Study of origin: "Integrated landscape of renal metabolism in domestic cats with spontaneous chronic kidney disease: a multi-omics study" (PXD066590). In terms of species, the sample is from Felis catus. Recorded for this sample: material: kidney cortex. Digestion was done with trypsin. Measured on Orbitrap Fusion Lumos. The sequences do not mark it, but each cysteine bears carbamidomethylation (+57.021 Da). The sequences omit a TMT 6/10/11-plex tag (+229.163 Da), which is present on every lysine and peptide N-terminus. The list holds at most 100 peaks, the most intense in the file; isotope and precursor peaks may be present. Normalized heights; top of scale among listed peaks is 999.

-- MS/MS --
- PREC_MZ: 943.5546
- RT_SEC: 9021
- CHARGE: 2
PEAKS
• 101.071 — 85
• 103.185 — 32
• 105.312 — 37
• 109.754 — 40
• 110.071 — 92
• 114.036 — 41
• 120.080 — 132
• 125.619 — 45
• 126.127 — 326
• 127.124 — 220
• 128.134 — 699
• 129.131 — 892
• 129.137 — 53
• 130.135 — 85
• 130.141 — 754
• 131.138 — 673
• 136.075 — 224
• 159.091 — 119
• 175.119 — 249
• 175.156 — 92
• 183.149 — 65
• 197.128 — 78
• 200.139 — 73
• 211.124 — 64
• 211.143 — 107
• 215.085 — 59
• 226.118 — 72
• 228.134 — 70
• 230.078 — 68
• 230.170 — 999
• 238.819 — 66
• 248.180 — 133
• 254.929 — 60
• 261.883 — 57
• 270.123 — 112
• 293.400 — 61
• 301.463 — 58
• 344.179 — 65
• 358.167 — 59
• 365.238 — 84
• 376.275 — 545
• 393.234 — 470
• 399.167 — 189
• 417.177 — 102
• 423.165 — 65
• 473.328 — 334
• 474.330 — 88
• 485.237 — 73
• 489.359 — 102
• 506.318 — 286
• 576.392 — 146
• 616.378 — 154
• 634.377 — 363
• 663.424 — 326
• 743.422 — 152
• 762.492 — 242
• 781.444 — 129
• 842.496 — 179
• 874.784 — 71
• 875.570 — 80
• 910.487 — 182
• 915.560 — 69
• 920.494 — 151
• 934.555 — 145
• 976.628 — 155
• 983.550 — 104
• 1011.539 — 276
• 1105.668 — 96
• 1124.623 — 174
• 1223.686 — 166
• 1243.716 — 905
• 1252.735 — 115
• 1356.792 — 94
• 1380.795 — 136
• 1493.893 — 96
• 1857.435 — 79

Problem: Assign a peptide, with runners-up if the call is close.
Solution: YIQFETLVSSIK
Reliability: 99%

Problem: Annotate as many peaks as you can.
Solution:
230.170: cleaved tag
129.131: tag reporter
130.141: tag reporter
128.134: tag reporter
131.138: tag reporter
376.275: y1
393.234: b1
634.377: b3
663.424: y4
126.127: tag reporter
506.318: b2
1011.539: b6
762.492: y5
136.075: imm. Y
127.124: tag reporter
910.487: b5
1124.623: b7
1223.686: b8
976.628: y7
576.392: y3
934.555: precursor-H2O++
1380.795: y10
120.080: imm. F
781.444: b4
1252.735: y9
489.359: y2
1105.668: y8
130.135: tag reporter
101.071: imm. Q
365.238: a1
875.570: y6
344.179: internal ETL
129.137: tag reporter

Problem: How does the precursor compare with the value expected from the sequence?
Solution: m/z (calc) = 943.5556; error = -1.1 ppm.

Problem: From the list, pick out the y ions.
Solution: y1, y2, y3, y4, y5, y6, y7, y8, y9 and y10.